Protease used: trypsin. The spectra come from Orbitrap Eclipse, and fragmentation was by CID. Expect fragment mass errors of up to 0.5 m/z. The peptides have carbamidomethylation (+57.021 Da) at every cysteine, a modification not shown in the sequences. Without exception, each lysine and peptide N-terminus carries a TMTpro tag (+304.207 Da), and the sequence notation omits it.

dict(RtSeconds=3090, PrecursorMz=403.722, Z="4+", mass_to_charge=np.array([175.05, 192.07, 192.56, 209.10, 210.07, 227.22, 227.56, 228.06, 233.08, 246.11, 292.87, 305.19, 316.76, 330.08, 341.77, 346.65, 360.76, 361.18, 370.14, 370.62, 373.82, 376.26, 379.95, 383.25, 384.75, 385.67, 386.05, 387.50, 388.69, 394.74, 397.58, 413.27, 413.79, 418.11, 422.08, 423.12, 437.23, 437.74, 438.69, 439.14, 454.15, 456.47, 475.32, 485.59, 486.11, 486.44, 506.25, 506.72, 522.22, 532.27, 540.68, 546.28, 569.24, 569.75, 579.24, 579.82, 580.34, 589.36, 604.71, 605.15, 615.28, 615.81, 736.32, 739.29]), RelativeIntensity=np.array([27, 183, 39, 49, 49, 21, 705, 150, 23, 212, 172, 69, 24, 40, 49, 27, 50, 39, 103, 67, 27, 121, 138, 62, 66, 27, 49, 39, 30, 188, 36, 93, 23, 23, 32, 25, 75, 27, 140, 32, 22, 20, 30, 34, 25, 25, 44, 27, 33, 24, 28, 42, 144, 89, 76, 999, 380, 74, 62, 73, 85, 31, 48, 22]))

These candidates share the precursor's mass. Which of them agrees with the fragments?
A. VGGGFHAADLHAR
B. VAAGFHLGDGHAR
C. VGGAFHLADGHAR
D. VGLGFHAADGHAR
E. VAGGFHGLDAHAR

Answer: E
b and y ion matches: 11 for A, 11 for B, 17 for C, 12 for D and 26 for E.

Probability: 99%
Labelled peaks: 175.05 is y1; 192.07 is y3++; 227.56 is y4++; 246.11 is y2; 292.87 is y8+++; 370.14 is y7++; 376.26 is a1; 379.95 is y11+++; 383.25 is y3; 438.69 is y8++; 454.15 is y4; 475.32 is b2; 569.24 is y5; 569.75 is y11++; 579.82 is b9++; 589.36 is b4; 615.28 is b10++; 739.29 is y7